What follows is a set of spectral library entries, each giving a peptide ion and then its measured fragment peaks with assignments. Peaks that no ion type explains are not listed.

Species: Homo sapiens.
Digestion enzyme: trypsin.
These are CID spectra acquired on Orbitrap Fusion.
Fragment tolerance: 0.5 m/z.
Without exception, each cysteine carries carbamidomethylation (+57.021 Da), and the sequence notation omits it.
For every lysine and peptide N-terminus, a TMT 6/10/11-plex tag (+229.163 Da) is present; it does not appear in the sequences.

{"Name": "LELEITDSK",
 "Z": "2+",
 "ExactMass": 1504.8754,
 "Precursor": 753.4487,
 "peaks": [[1163.68, 15, "y8"], [1130.48, 16, "b8"], [1112.48, 12, "b8-H2O"], [1043.51, 89, "b7"], [1034.56, 26, "y7"], [921.52, 16, "y6"], [827.42, 18, "b5"], [792.48, 24, "y5"], [744.35, 63, "precursor-H2O++"], [714.29, 33, "b4"], [679.36, 19, "y4"], [585.30, 14, "b3"], [472.26, 21, "b2"], [463.25, 100, "y2"], [376.23, 43, "y1"]]}
Confidence in the match: secure

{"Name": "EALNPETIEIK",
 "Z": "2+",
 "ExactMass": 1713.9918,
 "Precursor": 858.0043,
 "peaks": [[1356.70, 17, "y10"], [1339.68, 19, "b10"], [1285.66, 14, "y9"], [1226.59, 32, "b9"], [1172.58, 28, "y8"], [1097.52, 10, "b8"], [1079.49, 10, "b8-H2O"], [1058.57, 100, "y7"], [984.48, 12, "b7"], [883.46, 10, "b6"], [849.08, 53, "precursor-H2O++"], [832.46, 16, "y5"], [731.39, 14, "y4"], [658.21, 11, "b4 isotope"], [657.29, 80, "b4"], [618.36, 19, "y3"], [600.33, 9, "y3-H2O"], [543.32, 30, "b3"], [489.34, 18, "y2"], [430.15, 28, "b2"], [376.16, 19, "y1"], [359.09, 19, "b1"]]}
Confidence in the match: secure